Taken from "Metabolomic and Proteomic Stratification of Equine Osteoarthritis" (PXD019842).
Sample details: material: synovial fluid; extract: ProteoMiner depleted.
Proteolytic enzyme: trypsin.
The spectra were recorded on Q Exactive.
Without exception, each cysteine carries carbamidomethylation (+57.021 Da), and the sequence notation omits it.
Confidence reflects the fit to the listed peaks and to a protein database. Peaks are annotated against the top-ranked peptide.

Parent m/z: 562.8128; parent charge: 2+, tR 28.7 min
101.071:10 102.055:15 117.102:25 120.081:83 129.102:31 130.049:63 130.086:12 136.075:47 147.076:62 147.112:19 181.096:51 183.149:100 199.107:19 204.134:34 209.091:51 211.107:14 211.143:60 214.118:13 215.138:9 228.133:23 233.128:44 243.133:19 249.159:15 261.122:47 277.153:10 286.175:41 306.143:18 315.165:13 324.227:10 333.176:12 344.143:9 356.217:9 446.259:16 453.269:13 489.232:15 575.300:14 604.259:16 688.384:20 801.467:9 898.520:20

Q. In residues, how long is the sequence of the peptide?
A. A total of 10 residues.

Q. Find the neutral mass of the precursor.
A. In daltons, 1123.611, from (m/z − 1.00728) × 2.

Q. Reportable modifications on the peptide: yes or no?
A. No reportable modification.

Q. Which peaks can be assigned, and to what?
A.
| m/z | ion |
|---|---|
| 147.112 | y1 +K |
| 204.134 | y2 +G |
| 333.176 | y3 +E |
| 446.259 | y4 +L |
| 575.300 | y5 +E |
| 688.384 | y6 +L |
| 801.467 | y7 +L |
| 898.520 | y8 +P |
| 129.102 | y1-H2O |
| 130.086 | y1-NH3 |
| 315.165 | y3-H2O |
| 209.091 | b2-H2O |
| 306.143 | b3-H2O |
| 102.055 | a1 |
| 199.107 | a2 |
| 324.227 | internal PLL |
| 356.217 | internal LLE |
| 453.269 | internal PLLE |

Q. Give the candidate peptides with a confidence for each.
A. EPPLLELEGK
Confidence: 0.99

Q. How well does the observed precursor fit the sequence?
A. Expected m/z 562.8135; deviation -1.3 ppm.